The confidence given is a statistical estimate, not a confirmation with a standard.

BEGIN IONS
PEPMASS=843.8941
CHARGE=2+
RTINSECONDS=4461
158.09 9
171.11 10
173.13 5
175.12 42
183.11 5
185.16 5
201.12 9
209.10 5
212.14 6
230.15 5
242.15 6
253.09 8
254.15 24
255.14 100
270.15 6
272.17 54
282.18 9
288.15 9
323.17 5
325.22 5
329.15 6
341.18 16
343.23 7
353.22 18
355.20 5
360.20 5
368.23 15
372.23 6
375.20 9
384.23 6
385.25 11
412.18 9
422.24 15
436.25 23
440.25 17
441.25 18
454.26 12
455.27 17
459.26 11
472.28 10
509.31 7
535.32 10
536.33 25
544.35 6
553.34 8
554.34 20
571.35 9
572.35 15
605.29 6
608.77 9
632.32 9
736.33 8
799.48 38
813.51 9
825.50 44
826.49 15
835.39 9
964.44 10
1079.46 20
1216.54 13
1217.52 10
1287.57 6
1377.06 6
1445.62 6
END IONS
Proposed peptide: GALSAAHDEVMTEAER, 99%
Modifications: none
Explained intensity: 17%
Protein: Uncharacterized protein (CHLRE_12g531800v5, A8IVW2)
Protein positions: 318-333
Taxon: Chlamydomonas reinhardtii
Measured neutral mass: 1685.774 Da
Marked peaks: 175.12 (y1); 375.20 (y3); 605.29 (y5); 736.33 (y6); 835.39 (y7); 964.44 (y8); 1079.46 (y9); 1216.54 (y10); 608.77 (y10²⁺); 1287.57 (y11); 1445.62 (y13); 242.15 (b3); 158.09 (y1-NH3)

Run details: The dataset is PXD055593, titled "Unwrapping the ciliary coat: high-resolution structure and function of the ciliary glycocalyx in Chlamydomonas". The sample comes from Chlamydomonas reinhardtii. The study characterises the ciliary glycocalyx of Chlamydomonas reinhardtii, whose main component is the mucin-like glycoprotein FMG1B, using cryo-EM, cryo-ET and proteomics, and compares wild type with fmg1b and fmg1a-fmg1b mutants. The runs deposited here are in-source CID LC-MS/MS analyses of isolated cilia from the wild-type strain, used to identify N-glycosites of FMG1B. The sample: strain: M32; genotype: wild type; material: isolated cilia. Enzyme: trypsin. Acquisition details: instrument Q Exactive HF, fragmentation HCD.